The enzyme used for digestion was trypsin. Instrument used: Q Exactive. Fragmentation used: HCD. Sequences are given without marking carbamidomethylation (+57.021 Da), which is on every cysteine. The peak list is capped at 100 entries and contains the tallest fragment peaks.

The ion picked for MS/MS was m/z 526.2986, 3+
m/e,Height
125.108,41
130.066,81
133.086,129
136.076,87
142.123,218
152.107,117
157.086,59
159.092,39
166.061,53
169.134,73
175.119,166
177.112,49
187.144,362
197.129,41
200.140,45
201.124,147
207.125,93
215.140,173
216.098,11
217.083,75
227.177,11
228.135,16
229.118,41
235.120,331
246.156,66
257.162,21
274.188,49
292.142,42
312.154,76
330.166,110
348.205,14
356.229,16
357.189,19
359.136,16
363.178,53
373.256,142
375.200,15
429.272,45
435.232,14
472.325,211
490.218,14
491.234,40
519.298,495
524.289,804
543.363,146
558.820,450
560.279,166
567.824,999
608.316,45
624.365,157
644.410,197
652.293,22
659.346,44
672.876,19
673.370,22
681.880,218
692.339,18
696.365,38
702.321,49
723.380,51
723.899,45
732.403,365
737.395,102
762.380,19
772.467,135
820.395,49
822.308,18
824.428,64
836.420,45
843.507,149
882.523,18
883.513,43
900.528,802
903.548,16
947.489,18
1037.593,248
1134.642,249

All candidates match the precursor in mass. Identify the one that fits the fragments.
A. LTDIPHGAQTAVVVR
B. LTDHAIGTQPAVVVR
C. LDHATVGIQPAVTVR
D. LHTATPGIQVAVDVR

It's A: LTDIPHGAQTAVVVR. b and y ions matched: 18 for A, 10 for B, 4 for C and 4 for D.

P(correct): 0.99
Annotation:
| m/z | ion |
|---|---|
| 175.119 | y1+ |
| 274.188 | y2+ |
| 373.256 | y3+ |
| 472.325 | y4+ |
| 543.363 | y5+ |
| 644.410 | y6+ |
| 772.467 | y7+ |
| 843.507 | y8+ |
| 900.528 | y9+ |
| 1037.593 | y10+ |
| 519.298 | y10++ |
| 1134.642 | y11+ |
| 567.824 | y11++ |
| 624.365 | y12++ |
| 681.880 | y13++ |
| 732.403 | y14++ |
| 215.140 | b2+ |
| 330.166 | b3+ |
| 257.162 | y2-NH3+ |
| 356.229 | y3-NH3+ |
| 882.523 | y9-H2O+ |
| 558.820 | y11-H2O++ |
| 672.876 | y13-H2O++ |
| 673.370 | y13-NH3++ |
| 197.129 | b2-H2O+ |
| 312.154 | b3-H2O+ |
| 659.346 | b6-H2O+ |
| 187.144 | a2+ |
| 201.124 | internal DI-CO |
| 207.125 | internal PH-CO |
| 217.083 | internal TD |
| 229.118 | internal DI |
| 235.120 | internal PH |
| 292.142 | internal PHG |
| 348.205 | internal IPH |
| 363.178 | internal PHGA |
| 491.234 | internal PHGAQ |